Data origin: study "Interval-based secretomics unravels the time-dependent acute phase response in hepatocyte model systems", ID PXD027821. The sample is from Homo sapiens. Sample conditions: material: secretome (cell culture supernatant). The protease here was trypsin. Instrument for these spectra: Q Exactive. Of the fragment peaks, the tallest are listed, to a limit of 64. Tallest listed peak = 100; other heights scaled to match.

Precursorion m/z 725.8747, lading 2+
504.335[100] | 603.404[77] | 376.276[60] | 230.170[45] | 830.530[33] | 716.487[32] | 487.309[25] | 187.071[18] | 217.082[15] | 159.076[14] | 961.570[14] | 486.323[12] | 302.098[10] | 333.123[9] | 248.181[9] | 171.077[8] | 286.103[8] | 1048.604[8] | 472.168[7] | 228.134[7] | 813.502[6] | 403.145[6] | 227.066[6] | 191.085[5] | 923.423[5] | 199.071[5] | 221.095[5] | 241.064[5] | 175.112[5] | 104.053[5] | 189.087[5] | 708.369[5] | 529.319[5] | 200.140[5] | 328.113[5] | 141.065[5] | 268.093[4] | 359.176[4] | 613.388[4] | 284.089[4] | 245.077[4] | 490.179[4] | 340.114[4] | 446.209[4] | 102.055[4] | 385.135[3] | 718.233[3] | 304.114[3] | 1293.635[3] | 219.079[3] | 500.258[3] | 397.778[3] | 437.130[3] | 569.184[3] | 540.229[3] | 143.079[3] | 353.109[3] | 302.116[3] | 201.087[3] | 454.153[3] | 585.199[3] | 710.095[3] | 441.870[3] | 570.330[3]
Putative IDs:
1. GEDTSMNLVQK[TMT6plex] (secure, 99%)
Chemical formula: C57[13C]4H104N15[15N]O22S
Matched intensity: 85%
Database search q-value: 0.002
Measured neutral mass: 1449.735 Da
Order not fixed by the main ion series: G1-E2
Assignments: {"imm(E)": 102.055, "imm(M)": 104.053, "a2": 159.076, "int(TS-H2O)": 171.077, "b2": 187.071, "int(TS)": 189.087, "int(SM-CO)": 191.085, "int(DT-H2O)": 199.071, "int(NL-CO)": 200.140, "int(DT)": 217.082, "int(SM)": 219.079, "int(ED-H2O)": 227.066, "int(NL)": 228.134, "intact tag": 230.170, "int(ED)": 245.077, "b3-H2O": 284.089, "int(DTS-H2O)": 286.103, "b3": 302.098, "int(DTS)": 304.114, "int(SMN)": 333.123, "int(MNL)": 359.176, "y1": 376.276, "b4-H2O": 385.135, "b4": 403.145, "int(SMNL)": 446.209, "b5-H2O": 472.168, "y2-H2O": 486.323, "y2-NH3": 487.309, "b5": 490.179, "y2": 504.335, "y3": 603.404, "y4": 716.487, "b7-NH3": 718.233, "y5-NH3": 813.502, "y5": 830.530, "y6": 961.570, "y7": 1048.604}